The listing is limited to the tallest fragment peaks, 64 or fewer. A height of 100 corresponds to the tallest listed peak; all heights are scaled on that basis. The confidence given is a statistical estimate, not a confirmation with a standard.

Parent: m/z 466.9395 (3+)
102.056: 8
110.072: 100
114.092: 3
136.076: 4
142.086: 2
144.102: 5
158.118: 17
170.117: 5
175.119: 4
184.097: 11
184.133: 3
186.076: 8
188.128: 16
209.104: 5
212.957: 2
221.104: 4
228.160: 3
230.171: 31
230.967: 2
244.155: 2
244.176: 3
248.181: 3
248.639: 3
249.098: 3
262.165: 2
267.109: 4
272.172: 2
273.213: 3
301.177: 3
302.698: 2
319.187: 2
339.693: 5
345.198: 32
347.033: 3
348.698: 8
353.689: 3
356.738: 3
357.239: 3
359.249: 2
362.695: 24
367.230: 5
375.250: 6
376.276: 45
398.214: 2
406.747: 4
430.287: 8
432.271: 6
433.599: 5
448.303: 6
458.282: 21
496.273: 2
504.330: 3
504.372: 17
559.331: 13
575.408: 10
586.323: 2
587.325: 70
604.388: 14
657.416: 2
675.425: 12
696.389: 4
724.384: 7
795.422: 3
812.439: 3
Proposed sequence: [TMT6plex]-DIEHAK[Succinyl]K[TMT6plex]
Confidence in the match: very likely
Modifications: a TMT 6/10/11-plex tag on the N-terminus, succinylation on K6 and a TMT 6/10/11-plex tag on K7
Molecular formula: C56[13C]8H105N13[15N]2O19
Calculated monoisotopic mass: 1397.7920 Da
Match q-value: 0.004
Observed mass: 1397.797 Da
Peak annotations: 102.056 (imm E); 110.072 (imm H); 209.104 (internal HA); 230.171 (tag ion); 249.098 (internal EH-H2O); 267.109 (internal EH); 302.698 (y2^2); 345.198 (b1); 353.689 (b4-H2O^2); 359.249 (y1-NH3); 362.695 (b4^2); 376.276 (y1); 398.214 (b5^2); 406.747 (y4^2); 430.287 (a2); 458.282 (b2); 559.331 (a3); 587.325 (b3); 604.388 (y2); 657.416 (y3-H2O); 675.425 (y3); 696.389 (a4); 724.384 (b4); 795.422 (b5)

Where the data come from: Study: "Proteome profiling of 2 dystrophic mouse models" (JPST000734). This one is from Mus musculus. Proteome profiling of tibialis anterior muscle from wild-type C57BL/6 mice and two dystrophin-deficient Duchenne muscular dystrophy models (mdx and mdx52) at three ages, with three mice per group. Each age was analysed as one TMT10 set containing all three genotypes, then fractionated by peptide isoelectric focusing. Digestion protease: trypsin. The spectra come from Q Exactive, and fragmentation was by HCD.